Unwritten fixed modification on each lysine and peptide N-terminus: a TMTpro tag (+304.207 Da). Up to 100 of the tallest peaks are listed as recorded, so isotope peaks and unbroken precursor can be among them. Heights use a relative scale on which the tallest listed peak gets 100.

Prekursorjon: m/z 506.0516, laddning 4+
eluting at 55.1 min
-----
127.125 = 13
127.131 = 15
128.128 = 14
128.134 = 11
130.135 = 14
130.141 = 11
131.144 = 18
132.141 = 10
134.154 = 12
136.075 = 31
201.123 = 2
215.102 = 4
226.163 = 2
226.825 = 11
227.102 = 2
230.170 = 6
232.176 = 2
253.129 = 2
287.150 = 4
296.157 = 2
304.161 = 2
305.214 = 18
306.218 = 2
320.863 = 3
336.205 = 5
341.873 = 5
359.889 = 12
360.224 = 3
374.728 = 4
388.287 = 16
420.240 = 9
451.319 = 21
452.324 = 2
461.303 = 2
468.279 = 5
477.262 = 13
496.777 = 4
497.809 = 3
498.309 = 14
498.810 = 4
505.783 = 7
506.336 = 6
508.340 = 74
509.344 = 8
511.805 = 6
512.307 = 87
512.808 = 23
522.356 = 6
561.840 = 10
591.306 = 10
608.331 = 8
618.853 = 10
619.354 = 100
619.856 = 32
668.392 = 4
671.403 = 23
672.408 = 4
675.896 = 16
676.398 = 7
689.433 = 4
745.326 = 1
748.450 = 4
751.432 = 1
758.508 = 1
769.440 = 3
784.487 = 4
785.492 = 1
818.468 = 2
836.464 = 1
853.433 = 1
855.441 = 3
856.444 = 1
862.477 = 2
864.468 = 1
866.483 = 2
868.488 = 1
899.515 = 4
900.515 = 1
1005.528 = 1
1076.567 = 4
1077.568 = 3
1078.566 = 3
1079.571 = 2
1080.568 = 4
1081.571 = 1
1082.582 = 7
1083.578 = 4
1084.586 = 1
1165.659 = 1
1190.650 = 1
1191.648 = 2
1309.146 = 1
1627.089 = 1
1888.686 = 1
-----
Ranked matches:
- DGNKVDLYGK (0.99)
PTMs: only the fixed ones | Molecular formula: C72[13C]21H152N16[15N]6O26 | Backbone bonds with an ion: 9 of 9 | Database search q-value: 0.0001 | Precursor neutral mass: 2020.177 Da | Stretches of unproven order: none
Identified fragments: 451.319 y1; 226.163 y1^2+; 508.340 y2; 671.403 y3; 336.205 y3^2+; 784.487 y4; 899.515 y5; 420.240 b1; 477.262 b2; 591.306 b3; 512.307 b4^2+; 561.840 b5^2+; 619.354 b6^2+; 675.896 b7^2+; 215.102 internal-VD; 136.075 immonium Y; 305.214 whole tag; 127.125 reporter; 127.131 reporter; 128.128 reporter; 128.134 reporter; 130.135 reporter; 130.141 reporter; 131.144 reporter; 132.141 reporter; 134.154 reporter; 306.218 whole tag isotope; 452.324 y1 isotope; 509.344 y2 isotope; 512.808 b4^2+ isotope; 619.856 b6^2+ isotope; 672.408 y3 isotope; 676.398 b7^2+ isotope; 785.492 y4 isotope; 900.515 y5 isotope

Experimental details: Peptides were produced with trypsin as the protease. Instrument = Orbitrap Fusion Lumos.